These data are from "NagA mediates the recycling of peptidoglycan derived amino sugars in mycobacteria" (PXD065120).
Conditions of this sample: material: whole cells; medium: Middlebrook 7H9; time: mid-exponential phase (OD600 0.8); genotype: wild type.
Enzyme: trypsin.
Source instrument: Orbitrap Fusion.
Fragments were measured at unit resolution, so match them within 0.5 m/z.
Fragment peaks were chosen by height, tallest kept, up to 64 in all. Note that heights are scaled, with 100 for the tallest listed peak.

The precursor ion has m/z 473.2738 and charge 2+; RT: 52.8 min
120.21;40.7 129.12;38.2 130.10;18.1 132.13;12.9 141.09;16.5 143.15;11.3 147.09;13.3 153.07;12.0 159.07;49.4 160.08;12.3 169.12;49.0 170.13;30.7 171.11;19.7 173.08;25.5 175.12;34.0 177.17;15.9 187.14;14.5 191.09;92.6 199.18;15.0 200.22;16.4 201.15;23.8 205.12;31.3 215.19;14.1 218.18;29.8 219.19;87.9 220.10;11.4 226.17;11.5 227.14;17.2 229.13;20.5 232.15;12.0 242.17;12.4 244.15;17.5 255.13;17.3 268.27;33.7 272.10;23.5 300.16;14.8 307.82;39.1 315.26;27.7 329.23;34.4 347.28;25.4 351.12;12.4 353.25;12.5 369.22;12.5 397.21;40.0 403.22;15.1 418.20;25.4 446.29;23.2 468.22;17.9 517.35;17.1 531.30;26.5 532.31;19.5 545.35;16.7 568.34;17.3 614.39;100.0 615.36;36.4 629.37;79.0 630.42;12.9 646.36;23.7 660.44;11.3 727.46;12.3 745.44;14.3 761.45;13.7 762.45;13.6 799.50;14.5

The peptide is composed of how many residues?
Residue count: 9.

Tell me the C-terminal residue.
Lysine [K].

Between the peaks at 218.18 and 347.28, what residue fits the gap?
The peaks are 129.10 apart, matching glutamate (E) with residue mass 129.04.

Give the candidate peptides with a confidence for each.
FAIPAVEAK
Probability correct: 99%
Not ruled out: nothing close

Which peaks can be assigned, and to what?
129.12 y1-H2O
147.09 y1
191.09 a2
200.22 y2-H2O
201.15 b2-H2O or y2-NH3
218.18 y2
219.19 b2
307.82 y6++
347.28 y3
446.29 y4
517.35 y5
614.39 y6
615.36 y6 isotope
727.46 y7
799.50 b8